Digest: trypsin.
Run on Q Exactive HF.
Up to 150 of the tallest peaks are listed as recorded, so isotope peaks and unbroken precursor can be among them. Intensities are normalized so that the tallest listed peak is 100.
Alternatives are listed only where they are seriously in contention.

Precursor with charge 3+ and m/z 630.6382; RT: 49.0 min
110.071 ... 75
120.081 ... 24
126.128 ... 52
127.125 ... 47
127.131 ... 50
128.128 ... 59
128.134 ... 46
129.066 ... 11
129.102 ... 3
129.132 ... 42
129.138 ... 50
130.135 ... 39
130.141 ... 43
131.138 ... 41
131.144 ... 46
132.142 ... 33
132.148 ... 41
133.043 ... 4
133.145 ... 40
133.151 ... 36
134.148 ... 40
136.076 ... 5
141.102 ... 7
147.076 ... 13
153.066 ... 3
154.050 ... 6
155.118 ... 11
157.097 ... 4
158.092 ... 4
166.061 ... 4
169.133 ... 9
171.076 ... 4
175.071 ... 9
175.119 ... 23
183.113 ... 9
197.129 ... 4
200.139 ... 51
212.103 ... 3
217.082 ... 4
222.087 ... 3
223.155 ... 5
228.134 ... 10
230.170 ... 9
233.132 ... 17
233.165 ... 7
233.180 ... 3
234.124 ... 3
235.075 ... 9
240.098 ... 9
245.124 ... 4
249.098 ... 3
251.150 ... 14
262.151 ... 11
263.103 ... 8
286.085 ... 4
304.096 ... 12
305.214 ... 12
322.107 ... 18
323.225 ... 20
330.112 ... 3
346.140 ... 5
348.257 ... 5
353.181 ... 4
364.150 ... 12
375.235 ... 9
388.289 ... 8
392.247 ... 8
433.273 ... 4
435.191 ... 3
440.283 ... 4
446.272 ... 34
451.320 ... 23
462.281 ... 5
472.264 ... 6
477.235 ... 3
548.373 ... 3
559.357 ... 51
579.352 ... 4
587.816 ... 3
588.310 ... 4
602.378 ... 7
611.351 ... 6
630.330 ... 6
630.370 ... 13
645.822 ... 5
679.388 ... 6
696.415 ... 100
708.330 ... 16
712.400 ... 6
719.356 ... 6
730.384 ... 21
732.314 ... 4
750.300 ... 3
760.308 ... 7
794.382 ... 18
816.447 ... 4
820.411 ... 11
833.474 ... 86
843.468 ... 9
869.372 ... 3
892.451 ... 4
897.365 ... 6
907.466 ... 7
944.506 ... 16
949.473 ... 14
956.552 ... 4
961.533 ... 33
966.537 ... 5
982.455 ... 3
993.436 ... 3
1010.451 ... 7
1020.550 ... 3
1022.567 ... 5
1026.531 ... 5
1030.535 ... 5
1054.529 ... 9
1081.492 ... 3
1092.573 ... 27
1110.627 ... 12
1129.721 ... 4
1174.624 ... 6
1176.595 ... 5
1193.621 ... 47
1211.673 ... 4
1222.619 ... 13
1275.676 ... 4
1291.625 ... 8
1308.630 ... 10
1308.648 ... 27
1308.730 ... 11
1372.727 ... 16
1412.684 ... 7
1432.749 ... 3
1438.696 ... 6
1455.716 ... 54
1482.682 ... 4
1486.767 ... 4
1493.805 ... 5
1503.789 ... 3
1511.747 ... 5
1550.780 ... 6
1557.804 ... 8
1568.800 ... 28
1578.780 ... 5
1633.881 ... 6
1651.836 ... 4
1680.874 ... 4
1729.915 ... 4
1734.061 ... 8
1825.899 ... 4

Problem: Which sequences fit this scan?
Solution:
1. SSM[Oxidation]LFDTMQHHLALSR [0.99]

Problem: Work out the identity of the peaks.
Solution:
175.119 → y1
262.151 → y2
375.235 → y3
446.272 → y4
559.357 → y5
696.415 → y6
833.474 → y7
961.533 → y8
1092.573 → y9
1193.621 → y10
1308.648 → y11
1455.716 → y12
1568.800 → y13
175.071 → b2
322.107 → b3
435.191 → b4
158.092 → y1-NH3
245.124 → y2-NH3
679.388 → y6-NH3
816.447 → y7-NH3
944.506 → y8-NH3
472.264 → y8-H2O++
1176.595 → y10-NH3
588.310 → y10-H2O++
1291.625 → y11-NH3
645.822 → y11-H2O++
1438.696 → y12-NH3
719.356 → y12-H2O++
1550.780 → y13-H2O
1651.836 → y14-CH4SO
304.096 → b3-H2O
993.436 → b9-CH4SO
147.076 → a2
217.082 → int. DT
223.155 → int. HL-CO
235.075 → int. SM[Oxidation]
251.150 → int. HL
263.103 → int. FD
346.140 → int. FDT-H2O
364.150 → int. FDT
477.235 → int. LFDT
110.071 → immonium H
120.081 → immonium F
126.128 → reporter ion
127.125 → reporter ion
127.131 → reporter ion
128.128 → reporter ion
128.134 → reporter ion
129.132 → reporter ion
129.138 → reporter ion
130.135 → reporter ion
130.141 → reporter ion
131.138 → reporter ion
131.144 → reporter ion
132.142 → reporter ion
132.148 → reporter ion
133.145 → reporter ion
133.151 → reporter ion
134.148 → reporter ion